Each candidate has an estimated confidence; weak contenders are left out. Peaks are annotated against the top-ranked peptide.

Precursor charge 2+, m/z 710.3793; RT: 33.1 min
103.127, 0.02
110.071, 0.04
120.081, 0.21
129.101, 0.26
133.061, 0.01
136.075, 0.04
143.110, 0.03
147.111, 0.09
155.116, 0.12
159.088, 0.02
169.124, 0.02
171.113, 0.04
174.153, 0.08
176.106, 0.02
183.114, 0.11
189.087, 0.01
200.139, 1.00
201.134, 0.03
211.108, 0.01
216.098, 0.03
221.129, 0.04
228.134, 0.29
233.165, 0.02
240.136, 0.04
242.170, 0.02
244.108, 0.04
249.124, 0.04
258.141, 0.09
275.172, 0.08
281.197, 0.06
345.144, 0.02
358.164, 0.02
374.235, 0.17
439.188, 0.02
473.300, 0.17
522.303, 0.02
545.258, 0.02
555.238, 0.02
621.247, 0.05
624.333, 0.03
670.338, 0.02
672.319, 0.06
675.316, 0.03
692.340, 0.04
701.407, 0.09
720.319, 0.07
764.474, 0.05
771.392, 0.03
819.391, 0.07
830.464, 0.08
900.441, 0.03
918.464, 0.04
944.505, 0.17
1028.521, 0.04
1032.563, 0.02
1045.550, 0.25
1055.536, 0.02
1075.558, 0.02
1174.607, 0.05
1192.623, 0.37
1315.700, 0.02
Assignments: y1 (147.111) | y2 (275.172) | y3 (374.235) | y4 (473.300) | y6 (701.407) | y7 (830.464) | y8 (944.505) | y9 (1045.550) | y10 (1192.623) | b2 (228.134) | y1-H2O (129.101) | y2-NH3 (258.141) | y10-H2O (1174.607) | b2-NH3 (211.108) | b9-H2O (1028.521) | a2 (200.139) | internal TN (216.098) | internal FT-CO (221.129) | internal FT (249.124) | internal EEV (358.164) | Imm-F (120.081)
Putative peptide: NIFTNEEVVVQK
Chance of being right: 99%
Mods: none
Elemental formula: C63H102N16O21
Bonds covered: 9 of 11
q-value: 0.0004
Residues whose order the peaks leave open: N1-I2, E7-V8

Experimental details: The digestion used trypsin.